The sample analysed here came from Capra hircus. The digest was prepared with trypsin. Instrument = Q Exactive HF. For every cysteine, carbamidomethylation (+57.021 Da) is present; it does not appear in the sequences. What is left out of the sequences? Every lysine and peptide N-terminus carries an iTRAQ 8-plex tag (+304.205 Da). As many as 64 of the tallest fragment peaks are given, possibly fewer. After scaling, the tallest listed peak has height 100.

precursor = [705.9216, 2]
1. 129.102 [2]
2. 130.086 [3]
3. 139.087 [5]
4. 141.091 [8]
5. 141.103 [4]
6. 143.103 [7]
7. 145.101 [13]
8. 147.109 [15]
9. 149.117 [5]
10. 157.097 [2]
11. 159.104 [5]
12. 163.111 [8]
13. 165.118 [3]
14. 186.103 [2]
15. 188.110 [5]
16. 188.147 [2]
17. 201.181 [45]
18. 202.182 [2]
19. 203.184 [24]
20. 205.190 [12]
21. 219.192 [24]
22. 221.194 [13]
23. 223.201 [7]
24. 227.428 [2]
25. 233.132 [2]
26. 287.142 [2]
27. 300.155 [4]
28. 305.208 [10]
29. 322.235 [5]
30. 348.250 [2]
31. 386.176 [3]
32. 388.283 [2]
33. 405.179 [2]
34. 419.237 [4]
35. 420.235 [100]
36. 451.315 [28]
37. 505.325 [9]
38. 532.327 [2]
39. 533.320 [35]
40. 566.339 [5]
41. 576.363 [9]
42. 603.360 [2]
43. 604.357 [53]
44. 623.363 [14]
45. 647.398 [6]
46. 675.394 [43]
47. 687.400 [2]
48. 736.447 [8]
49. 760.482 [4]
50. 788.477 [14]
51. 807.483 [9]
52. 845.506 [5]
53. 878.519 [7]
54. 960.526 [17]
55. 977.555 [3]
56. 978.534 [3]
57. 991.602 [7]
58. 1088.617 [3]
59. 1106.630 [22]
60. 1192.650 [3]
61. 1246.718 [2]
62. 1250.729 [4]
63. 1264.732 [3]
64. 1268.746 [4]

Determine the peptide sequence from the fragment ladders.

The precursor's neutral mass is 1409.829 Da, given m/z 705.9216 and charge 2+.

y series, reading in from the C-terminus, initial value water plus a proton (19.018):
y1 451.315: +432.297 = K(+304.21)
y2 566.339: +115.024 = D
y3 623.363: +57.024 = G
y4 736.447: +113.084 = L/I
y5 807.483: +71.036 = A
y6 878.519: +71.036 = A
y7 991.602: +113.083 = L/I
Mass difference, last y ion to MH+: 419.23 = D with the terminal +304.21

b series, read from the N-terminus, beginning at a proton (1.007):
b1 420.235: +419.228 = D with the terminal +304.21
b2 533.320: +113.085 = L/I
b3 604.357: +71.037 = A
b4 675.394: +71.037 = A
b5 788.477: +113.083 = L/I
b6 845.506: +57.029 = G
b7 960.526: +115.020 = D
Difference between MH+ less water and the last b ion: 432.30 = K(+304.21)

Match = DLAALGDK, mass (calc.) = 1409.834 Da. The mass differences alone cannot distinguish L from I.

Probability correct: 0.99
What each peak is: 451.32 = y1 | 566.34 = y2 | 623.36 = y3 | 736.45 = y4 | 807.48 = y5 | 878.52 = y6 | 991.60 = y7 | 420.24 = b1 | 533.32 = b2 | 604.36 = b3 | 675.39 = b4 | 788.48 = b5 | 845.51 = b6 | 960.53 = b7 | 505.33 = a2 | 576.36 = a3 | 647.40 = a4 | 760.48 = a5 | 305.21 = tag ion